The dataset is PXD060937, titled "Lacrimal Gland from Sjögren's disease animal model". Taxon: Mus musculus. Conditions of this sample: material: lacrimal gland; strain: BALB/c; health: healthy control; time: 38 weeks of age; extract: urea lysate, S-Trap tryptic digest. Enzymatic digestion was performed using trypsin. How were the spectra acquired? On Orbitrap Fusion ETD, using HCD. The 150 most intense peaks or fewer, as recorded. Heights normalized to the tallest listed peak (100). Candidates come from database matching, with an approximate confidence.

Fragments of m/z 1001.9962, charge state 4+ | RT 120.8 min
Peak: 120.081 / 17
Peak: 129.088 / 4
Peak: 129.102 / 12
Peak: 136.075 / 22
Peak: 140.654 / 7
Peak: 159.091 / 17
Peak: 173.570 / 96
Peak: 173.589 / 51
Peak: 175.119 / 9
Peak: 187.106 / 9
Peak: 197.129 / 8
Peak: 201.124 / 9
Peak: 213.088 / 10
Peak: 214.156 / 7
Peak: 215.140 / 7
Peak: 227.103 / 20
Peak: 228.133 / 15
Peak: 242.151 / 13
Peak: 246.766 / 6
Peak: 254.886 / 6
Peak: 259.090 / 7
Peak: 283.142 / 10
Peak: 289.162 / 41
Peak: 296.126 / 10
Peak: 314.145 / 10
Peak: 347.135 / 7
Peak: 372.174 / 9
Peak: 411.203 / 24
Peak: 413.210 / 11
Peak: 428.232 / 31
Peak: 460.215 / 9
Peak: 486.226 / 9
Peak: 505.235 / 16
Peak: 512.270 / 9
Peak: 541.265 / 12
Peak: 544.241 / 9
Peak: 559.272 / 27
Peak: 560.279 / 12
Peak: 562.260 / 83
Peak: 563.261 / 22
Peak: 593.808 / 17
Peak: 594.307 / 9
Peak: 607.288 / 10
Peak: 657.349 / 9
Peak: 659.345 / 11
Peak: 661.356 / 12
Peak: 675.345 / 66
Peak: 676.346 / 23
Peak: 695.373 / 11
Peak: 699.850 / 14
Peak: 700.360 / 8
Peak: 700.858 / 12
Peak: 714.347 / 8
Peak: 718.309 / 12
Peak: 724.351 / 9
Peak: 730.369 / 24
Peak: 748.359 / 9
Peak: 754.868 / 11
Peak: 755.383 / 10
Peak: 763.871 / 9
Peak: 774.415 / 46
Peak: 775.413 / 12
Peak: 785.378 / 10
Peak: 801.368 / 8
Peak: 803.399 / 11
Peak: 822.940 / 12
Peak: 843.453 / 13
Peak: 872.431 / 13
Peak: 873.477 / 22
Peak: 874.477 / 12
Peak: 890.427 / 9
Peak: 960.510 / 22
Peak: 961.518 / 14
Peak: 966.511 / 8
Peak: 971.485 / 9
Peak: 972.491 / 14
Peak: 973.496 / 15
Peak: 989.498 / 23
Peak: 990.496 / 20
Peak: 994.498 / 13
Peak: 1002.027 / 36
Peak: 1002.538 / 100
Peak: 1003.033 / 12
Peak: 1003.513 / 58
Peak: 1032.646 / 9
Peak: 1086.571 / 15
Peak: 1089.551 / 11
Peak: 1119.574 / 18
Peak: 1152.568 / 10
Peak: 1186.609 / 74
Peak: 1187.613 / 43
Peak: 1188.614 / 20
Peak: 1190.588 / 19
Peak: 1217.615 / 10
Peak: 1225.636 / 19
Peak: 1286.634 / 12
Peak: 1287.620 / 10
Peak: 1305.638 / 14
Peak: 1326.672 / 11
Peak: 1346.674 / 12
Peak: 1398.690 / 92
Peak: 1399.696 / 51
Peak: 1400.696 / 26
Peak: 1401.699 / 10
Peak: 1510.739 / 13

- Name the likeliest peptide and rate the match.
  QLWMPFSVLDSLNLEEIYNSVQPDPESVVLGTDGGR
How sure: 99%

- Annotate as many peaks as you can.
  1398.69 = y14; 562.26 = y6; 1186.61 = y12; 675.35 = y7; 1399.70 = y14 isotope; 774.42 = y8; 1187.61 = y12 isotope; 289.16 = y3; 428.23 = b3; 559.27 = b4; 1400.70 = y14 2nd isotope; 411.20 = b3-NH3; 676.35 = y7 isotope; 989.50 = b8; 960.51 = y10; 563.26 = y6 isotope; 873.48 = y9; 136.08 = immonium Y; 990.50 = b8 isotope; 1188.61 = y12 2nd isotope; 227.10 = internal-PE; 159.09 = immonium W; 120.08 = immonium F; 593.81 = y12++; 505.24 = y5; 228.13 = internal-LN; 961.52 = y10 isotope; 699.85 = y14++; 242.15 = b2; 775.41 = y8 isotope; 1286.63 = b11-H2O; 874.48 = y9 isotope; 541.27 = b4-H2O; 560.28 = b4 isotope; 803.40 = b6; 659.35 = internal-PFSVLD; 1089.55 = y11; 754.87 = y15-H2O++; 1287.62 = b11-NH3; 1217.62 = b10; 1401.70 = y14 3rd isotope; 785.38 = b6-H2O; 213.09 = internal-PD; 594.31 = y12++ isotope; 971.49 = b8-H2O; 544.24 = y6-H2O; 512.27 = internal-PESVV; 175.12 = y1; 890.43 = b7; 187.11 = internal-SV; 763.87 = y15++; 201.12 = internal-SL; 214.16 = a2

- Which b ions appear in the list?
  b2, b3, b4, b6, b7, b8 and b10.